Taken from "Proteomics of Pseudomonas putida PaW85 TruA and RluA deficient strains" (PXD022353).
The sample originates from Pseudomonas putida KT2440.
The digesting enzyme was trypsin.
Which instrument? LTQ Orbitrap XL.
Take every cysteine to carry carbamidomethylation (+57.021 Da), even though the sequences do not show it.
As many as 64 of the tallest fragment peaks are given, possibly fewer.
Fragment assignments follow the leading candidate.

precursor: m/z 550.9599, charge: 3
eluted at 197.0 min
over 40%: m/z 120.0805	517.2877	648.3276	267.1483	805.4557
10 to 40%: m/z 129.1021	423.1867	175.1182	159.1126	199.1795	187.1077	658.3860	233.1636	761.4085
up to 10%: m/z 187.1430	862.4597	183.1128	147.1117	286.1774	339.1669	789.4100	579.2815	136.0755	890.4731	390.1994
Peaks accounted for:
- immonium Y, 136.08
- y1, 175.12
- y4, 517.29
- b5, 579.28
- y5, 648.33
- y6, 761.41
- b7, 789.41
- y7, 862.46
- b8, 890.47
Possible sequences: {"ATKYDPLTIMGVWR": "90%"}
Precursor mass error: -1.3 ppm
Bonds covered: 6 of 13
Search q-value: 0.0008
Species: Pseudomonas putida
Observed mass: 1649.858 Da
Stretches of unproven order: A1-D5, P6-L7, G11-W13